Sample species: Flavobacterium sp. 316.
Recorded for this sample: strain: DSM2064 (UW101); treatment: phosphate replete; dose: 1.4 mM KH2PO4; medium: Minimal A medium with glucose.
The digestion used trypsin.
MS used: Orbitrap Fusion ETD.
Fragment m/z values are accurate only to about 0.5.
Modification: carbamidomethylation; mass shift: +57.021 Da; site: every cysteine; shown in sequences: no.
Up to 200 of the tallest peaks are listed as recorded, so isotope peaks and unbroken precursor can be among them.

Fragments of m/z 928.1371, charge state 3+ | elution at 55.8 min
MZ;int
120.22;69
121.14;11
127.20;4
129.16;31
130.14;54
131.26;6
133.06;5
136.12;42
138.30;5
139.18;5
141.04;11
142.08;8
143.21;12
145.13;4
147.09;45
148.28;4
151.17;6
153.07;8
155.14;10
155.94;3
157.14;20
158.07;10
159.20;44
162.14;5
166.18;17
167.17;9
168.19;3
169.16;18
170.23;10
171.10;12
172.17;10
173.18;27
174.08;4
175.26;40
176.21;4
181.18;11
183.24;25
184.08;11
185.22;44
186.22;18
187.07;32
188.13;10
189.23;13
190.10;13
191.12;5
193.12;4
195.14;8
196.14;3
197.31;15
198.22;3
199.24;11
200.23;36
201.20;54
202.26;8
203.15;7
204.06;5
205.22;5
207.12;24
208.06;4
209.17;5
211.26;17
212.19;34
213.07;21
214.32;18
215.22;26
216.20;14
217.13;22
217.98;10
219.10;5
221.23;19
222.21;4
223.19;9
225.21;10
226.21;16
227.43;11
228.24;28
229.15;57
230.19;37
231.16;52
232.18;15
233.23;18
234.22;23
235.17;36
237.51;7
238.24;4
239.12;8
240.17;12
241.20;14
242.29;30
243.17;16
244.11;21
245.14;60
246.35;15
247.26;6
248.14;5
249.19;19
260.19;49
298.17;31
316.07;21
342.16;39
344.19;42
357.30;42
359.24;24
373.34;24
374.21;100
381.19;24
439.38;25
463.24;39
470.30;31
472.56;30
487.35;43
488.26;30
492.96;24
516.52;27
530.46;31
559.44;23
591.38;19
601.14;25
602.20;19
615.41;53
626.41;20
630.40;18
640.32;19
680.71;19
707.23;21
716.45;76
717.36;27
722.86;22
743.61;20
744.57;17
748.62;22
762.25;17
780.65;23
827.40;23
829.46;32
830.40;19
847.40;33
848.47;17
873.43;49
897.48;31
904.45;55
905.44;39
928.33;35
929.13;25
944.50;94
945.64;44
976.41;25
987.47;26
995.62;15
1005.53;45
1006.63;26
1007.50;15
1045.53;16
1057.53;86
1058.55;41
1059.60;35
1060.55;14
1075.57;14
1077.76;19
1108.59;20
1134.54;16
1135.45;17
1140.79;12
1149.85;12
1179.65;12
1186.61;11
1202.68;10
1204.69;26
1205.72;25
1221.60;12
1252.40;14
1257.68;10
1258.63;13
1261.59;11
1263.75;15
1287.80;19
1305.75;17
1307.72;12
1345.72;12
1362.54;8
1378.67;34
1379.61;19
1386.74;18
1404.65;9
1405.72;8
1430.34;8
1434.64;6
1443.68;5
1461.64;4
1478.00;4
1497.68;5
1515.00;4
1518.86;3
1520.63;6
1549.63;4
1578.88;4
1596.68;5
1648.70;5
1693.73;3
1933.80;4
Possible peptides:
1) DIPHPAIEALFTVDEETGMTGALNLK (0.99)
Mods: none
Molecular formula: C123H196N30O41S
Calculated mass: 2781.3895 Da
Explained intensity: 34%
Backbone bonds with an ion: 19 of 25
Order not shown by the fragments: D1-I2, P3-H4, P5-E8, G21-A22
Peak assignments: y(1) 147.09, y(2) 260.19, y(3) 374.21, y(4) 487.35, y(6) 615.41, y(7) 716.45, y(8) 847.40, y(9) 904.45, y(10) 1005.53, y(11) 1134.54, y(12) 1263.75, y(13) 1378.67, y(15) 1578.88, b(2) 229.15, b(4) 463.24, b(8) 873.43, b(9) 944.50, b(10) 1057.53, b(11) 1204.69, b(12) 1305.75, b(13) 1404.65, b(15) 1648.70, y(1)-H2O 129.16, b(11)-H2O 1186.61, b(13)-H2O 1386.74, b(20)-H2O++ 1075.57, a(2) 201.20, a(3) 298.17, immonium F 120.22, y(7) iso1 717.36, y(8) iso1 848.47, y(9) iso1 905.44, b(9) iso1 945.64, y(10) iso1 1006.63, b(10) iso1 1058.55, y(13) iso1 1379.61, b(13) iso1 1405.72